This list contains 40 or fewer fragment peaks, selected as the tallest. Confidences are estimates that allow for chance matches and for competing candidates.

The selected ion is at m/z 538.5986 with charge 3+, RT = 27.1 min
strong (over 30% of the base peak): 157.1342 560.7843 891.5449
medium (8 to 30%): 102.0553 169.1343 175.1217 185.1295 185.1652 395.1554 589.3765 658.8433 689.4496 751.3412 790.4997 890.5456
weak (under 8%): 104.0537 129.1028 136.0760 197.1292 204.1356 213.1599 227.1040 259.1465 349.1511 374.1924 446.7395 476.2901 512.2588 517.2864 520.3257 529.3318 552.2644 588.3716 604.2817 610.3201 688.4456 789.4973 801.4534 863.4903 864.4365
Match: (pyro)-EGEPVPMFIDGERR
How sure: leaning
Lower-ranked matches: -
Precursor neutral mass: 1612.774 Da
Annotation:
mz,ion
175.12,y1
517.29,y4
259.15,y4^2
446.74,y7^2
512.26,y8^2
560.78,y9^2
610.32,y10^2
658.84,y11^2
395.16,b4
552.26,y9-NH3^2
604.28,internal PMFID
102.06,E immonium
104.05,M immonium

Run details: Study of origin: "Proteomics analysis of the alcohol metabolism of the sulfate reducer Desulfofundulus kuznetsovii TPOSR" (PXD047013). Sample species: Desulfofundulus sp. TPOSR. Conditions of this sample: strain: TPOSR (DSM 110707); genome: GCF_011393055.1; material: cells; treatment: lactate (20 mM) as electron donor; time: mid-exponential phase. Proteolysis: trypsin. The spectra come from Orbitrap Exploris 480, and fragmentation was by HCD.